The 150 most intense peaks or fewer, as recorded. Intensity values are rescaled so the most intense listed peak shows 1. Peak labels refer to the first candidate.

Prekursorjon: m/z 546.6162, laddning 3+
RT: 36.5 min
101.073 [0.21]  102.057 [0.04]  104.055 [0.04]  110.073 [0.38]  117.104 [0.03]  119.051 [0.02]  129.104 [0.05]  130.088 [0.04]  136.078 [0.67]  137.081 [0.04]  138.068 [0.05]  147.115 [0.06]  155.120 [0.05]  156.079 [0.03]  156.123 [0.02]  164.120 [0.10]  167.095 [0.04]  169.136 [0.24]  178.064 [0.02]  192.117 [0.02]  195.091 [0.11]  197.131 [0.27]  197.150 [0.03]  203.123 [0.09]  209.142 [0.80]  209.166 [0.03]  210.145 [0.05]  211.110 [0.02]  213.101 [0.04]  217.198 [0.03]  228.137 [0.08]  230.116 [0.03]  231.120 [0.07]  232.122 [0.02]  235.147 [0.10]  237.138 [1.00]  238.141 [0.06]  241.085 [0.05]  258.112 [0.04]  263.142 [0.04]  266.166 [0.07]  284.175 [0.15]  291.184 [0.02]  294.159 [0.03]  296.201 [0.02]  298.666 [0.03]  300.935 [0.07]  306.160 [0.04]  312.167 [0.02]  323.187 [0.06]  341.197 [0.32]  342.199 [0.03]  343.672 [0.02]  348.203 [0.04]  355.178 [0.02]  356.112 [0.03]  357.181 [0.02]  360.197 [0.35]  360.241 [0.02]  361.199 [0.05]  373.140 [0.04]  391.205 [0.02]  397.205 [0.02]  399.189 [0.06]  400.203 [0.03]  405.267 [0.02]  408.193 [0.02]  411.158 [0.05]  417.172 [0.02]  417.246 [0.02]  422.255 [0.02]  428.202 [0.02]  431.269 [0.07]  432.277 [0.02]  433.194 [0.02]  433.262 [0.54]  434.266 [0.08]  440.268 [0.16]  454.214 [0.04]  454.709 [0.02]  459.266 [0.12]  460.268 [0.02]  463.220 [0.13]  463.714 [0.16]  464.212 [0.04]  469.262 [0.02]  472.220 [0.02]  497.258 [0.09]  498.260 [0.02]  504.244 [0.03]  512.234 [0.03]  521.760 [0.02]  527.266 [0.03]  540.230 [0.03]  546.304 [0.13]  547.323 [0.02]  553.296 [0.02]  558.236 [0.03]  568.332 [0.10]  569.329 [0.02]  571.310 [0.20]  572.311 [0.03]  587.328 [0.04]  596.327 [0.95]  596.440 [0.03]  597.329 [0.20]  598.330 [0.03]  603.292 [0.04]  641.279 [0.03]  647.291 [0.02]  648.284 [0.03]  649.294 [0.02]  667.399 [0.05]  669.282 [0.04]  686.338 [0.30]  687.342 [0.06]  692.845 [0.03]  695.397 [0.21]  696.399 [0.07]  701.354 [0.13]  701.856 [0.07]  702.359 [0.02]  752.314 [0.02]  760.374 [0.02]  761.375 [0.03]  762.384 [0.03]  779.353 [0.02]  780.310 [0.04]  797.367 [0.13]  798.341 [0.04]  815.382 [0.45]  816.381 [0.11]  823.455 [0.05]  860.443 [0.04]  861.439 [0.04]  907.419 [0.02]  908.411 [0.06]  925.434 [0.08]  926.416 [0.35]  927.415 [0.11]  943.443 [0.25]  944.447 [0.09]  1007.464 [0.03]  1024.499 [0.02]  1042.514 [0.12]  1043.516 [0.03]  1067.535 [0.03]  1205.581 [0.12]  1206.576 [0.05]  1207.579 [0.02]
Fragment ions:
101.07 Imm-Q
102.06 Imm-E
104.06 Imm-M
110.07 Imm-H
129.10 y1-H2O
130.09 y1-NH3
136.08 Imm-Y
137.08 Imm-Y M+1
147.12 y1
167.10 int. GH-CO
169.14 int. VP-CO
195.09 int. GH
197.13 int. VP
203.12 int. MV-CO
209.14 a2
210.15 a2 M+1
228.14 int. VQ
230.12 int. QE-CO
231.12 int. MV
232.12 int. MV M+1
235.15 int. VY-CO
237.14 b2
238.14 b2 M+1
258.11 int. QE
263.14 int. VY
266.17 y2-H2O
284.18 y2
294.16 int. VGH
296.20 int. VPV
298.67 b5++
323.19 y3-H2O
341.20 y3
342.20 y3 M+1
343.67 y6++
348.20 b6++
357.18 int. VQE
360.20 int. PVY
361.20 int. PVY M+1
373.14 int. QED
391.21 int. YVQ
399.19 y7-H2O++
405.27 a4
408.19 y7++
422.26 y4-H2O
433.26 b4
434.27 b4 M+1
440.27 y4
459.27 int. VPVY
460.27 int. VPVY M+1
463.22 y8-H2O++
463.71 y8-NH3++
464.21 y8-NH3++ M+1
472.22 y8++
521.76 y9++
568.33 a5
571.31 y5
572.31 y5 M+1
587.33 int. PVYVQ
596.33 b5
597.33 b5 M+1
598.33 b5 M+2
603.29 y10++
667.40 a6
686.34 y6
687.34 y6 M+1
692.85 y12-NH3++
695.40 b6
696.40 b6 M+1
701.35 y12++
701.86 y12++ M+1
702.36 y12++ M+2
797.37 y7-H2O
815.38 y7
816.38 y7 M+1
823.46 b7
925.43 y8-H2O
926.42 y8-NH3
927.42 y8-NH3 M+1
943.44 y8
944.45 y8 M+1
1024.50 y9-H2O
1042.51 y9
1043.52 y9 M+1
1067.54 b9
1205.58 y10
1206.58 y10 M+1
1207.58 y10 M+2
Peptide call: HVPVYVQEDMVGHK
Confidence: almost certain, 99%
PTMs: none
Elemental formula: C73H112N20O21S
Backbone bonds with an ion: 11 of 13
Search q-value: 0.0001
Source protein: Small ribosomal subunit protein uS19 (rpsS, A0AAW9K890)
Residues: 57-70
Observed mass: 1636.827 Da

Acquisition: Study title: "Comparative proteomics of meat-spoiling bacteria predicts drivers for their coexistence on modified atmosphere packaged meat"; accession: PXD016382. Conditions of this sample: material: bacterial cells; medium: meat simulation medium; time: exponential growth phase. Digestion enzyme: trypsin. Spectra were recorded on Q Exactive HF-X using HCD fragmentation.